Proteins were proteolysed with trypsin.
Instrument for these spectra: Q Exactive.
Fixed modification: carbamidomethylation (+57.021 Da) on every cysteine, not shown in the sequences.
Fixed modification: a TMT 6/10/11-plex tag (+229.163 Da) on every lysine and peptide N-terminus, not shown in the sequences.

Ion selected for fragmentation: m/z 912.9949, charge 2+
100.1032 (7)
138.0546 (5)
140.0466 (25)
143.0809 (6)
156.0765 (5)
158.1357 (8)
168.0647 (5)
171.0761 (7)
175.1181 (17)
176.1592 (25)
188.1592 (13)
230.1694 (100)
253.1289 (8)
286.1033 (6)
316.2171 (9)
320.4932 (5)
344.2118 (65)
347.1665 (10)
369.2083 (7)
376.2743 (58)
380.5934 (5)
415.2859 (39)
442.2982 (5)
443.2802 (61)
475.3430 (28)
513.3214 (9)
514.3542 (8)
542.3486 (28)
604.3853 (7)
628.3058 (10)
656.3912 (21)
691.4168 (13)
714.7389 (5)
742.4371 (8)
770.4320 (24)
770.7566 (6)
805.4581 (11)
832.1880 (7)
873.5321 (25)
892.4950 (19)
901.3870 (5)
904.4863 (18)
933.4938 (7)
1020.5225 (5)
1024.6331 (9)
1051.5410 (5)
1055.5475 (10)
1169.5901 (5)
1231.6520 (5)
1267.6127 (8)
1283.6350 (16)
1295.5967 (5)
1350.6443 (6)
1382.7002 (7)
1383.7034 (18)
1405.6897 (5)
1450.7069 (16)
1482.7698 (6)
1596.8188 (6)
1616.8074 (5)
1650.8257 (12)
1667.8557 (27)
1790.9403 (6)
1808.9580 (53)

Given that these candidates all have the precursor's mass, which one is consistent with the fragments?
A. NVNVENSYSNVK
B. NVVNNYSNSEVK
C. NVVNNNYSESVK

Candidate B. b and y ion matches: 8 for A, 18 for B and 13 for C.

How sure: 0.99
Assignments:
230.1694 tag ion
316.2171 a1
344.2118 b1
376.2743 y1
415.2859 a2
443.2802 b2
475.3430 y2
514.3542 a3
542.3486 b3
604.3853 y3
656.3912 b4
691.4168 y4
742.4371 a5
770.4320 b5
805.4581 y5
892.4950 y6
904.4863 precursor-NH3 2+
933.4938 b6
1020.5225 b7
1055.5475 y7
1169.5901 y8
1283.6350 y9
1350.6443 b10
1382.7002 y10